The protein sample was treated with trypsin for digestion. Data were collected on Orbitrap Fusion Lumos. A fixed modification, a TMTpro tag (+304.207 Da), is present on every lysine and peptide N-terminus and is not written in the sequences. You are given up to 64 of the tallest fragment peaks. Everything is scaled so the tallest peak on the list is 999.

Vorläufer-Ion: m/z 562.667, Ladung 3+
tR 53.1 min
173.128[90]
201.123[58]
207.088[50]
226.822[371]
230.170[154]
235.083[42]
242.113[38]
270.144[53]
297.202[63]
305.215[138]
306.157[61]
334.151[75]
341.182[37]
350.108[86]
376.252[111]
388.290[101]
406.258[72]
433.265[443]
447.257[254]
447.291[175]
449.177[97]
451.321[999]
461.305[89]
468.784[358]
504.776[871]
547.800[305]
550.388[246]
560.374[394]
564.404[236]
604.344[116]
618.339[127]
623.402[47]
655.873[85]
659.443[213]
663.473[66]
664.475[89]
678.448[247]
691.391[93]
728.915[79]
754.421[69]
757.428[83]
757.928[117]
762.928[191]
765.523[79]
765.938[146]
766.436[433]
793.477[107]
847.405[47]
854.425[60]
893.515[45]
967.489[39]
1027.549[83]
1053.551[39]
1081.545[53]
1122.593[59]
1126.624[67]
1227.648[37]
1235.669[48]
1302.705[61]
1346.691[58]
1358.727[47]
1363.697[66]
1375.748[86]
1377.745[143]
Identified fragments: y1 +K 451.32, y2 +I 564.40, y3 +N 678.45, y4 +D 793.48, y6 +D[Dehydrated]H 1027.55, y7 +V 1126.62, y9(2+) +AL 655.87, b1 +A 376.25, b2 +A 447.29, b3 +L 560.37, b4 +V 659.44, b6 +D[Dehydrated]H 893.52, b6(2+) 447.26, b7(2+) +D 504.78, b8 +N 1122.59, b9 +I 1235.67, b9(2+) 618.34, internal D[Dehydrated]H-CO 207.09, internal D[Dehydrated]H 235.08, internal VD[Dehydrated]H 334.15, internal D[Dehydrated]HD 350.11, internal VD[Dehydrated]HD 449.18, tag ion 305.22
Best candidate: AALVD[Dehydrated]HDNIK (prob. 0.90)
Elemental formula: C63[13C]14H126N16[15N]4O21 | Calculated mass: 1684.9757 Da | Matched intensity: 49% | Bonds covered: 8 of 9 | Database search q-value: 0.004 | Observed mass: 1684.979 Da